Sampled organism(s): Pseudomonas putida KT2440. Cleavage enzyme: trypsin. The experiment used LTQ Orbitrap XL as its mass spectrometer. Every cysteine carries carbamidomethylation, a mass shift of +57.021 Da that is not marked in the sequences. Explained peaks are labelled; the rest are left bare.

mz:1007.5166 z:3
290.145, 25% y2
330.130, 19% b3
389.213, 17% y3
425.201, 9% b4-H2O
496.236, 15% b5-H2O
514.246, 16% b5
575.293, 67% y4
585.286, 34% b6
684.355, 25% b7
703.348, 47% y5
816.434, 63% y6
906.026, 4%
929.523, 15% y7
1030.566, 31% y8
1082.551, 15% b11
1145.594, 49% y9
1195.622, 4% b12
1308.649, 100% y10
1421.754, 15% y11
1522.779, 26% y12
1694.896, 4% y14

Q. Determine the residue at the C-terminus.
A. Arginine, symbol R.

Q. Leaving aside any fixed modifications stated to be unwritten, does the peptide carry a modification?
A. None to report.

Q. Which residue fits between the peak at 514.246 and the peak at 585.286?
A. Spacing 71.040 -> alanine (A), residue mass 71.037.

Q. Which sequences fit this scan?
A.
  EAELAAVNQGVIMTATLYDTLLQWVDR 99%

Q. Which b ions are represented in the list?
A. b3, b5, b6, b7, b11 and b12.

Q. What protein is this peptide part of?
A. N-succinylarginine dihydrolase (astB, Q88EI5), residues 380 to 406.

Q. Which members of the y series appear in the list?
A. y2, y3, y4, y5, y6, y7, y8, y9, y10, y11, y12 and y14.